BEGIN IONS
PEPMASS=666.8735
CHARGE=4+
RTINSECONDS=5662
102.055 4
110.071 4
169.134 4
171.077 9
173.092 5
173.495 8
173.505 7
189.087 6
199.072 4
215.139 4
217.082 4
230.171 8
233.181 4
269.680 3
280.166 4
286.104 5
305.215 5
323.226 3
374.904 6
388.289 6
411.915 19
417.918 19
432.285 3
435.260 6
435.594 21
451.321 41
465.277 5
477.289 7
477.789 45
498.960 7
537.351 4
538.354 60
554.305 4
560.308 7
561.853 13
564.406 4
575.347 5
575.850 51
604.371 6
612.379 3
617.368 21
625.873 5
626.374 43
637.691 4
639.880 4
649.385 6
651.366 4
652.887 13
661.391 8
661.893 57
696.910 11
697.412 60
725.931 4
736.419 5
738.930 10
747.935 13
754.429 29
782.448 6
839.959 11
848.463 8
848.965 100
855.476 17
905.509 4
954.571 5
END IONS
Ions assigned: 451.321 -> y1 +K(tmtpro) | 538.354 -> y2 +S | 269.680 -> y2++ | 754.429 -> y4 +SE | 855.476 -> y5 +T | 954.571 -> b3 +(tmtpro)-K(tmtpro)GC(cam) | 477.789 -> b3++ | 575.850 -> b5++ +PV | 626.374 -> b6++ +T | 661.893 -> b7++ +A | 697.412 -> b8++ +A | 747.935 -> b9++ +T | 848.965 -> b11++ +SD | 905.509 -> b12++ +L | 649.385 -> y3-H2O | 736.419 -> y4-H2O | 617.368 -> b6-H2O++ | 652.887 -> b7-H2O++ | 738.930 -> b9-H2O++ | 782.448 -> b10-H2O++ | 839.959 -> b11-H2O++ | 171.077 -> TS-H2O internal | 173.092 -> TA internal | 189.087 -> TS internal | 199.072 -> SE-H2O internal | 215.139 -> LT internal | 217.082 -> SE internal | 102.055 -> immonium E | 305.215 -> cleaved tag
Sequences that fit:
1. (tmtpro)-K(tmtpro)GC(cam)PVTAATSDLTSESK(tmtpro): 0.99
Matched intensity: 73% | Bonds covered: 11 of 16 | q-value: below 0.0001 | Protein match: Holocytochrome c-type synthase (Hccs, P53702) | Order not fixed by the main ion series: K1-C3, P4-V5, S10-D11, S14-E15

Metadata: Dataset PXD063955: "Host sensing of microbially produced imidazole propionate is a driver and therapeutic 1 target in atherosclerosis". Sample origin: Mus musculus. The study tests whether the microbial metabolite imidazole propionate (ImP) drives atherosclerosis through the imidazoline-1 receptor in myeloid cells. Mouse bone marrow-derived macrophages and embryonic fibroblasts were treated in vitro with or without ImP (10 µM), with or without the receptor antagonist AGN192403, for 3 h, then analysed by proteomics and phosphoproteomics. Digestion: trypsin. Fragment spectra were generated by HCD and measured on Orbitrap Fusion.